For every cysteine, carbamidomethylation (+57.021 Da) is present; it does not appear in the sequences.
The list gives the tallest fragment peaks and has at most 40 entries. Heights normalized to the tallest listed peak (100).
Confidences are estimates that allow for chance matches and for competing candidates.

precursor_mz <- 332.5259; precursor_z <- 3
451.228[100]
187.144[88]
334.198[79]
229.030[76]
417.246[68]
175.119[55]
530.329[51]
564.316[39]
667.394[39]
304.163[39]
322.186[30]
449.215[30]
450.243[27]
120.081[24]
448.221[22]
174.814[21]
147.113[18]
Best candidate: QSIHILER - 99%
PTMs: none; Molecular formula: C43H74N14O13; Calculated monoisotopic mass: 994.5560 Da; Precursor error: -0.1 ppm; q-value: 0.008; Species: Homo sapiens; Neutral mass: 994.556 Da; Residues the ladder does not order: Q1-I3
Identified fragments: y1 175.119, y2 304.163, y5 2+ 334.198, y3 417.246, b4-NH3 449.215, y4 530.329, y5 667.394

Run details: The sample was obtained from Homo sapiens. Enzymatic digestion was performed using trypsin. Instrument used: Orbitrap Eclipse. Fragmentation used: HCD.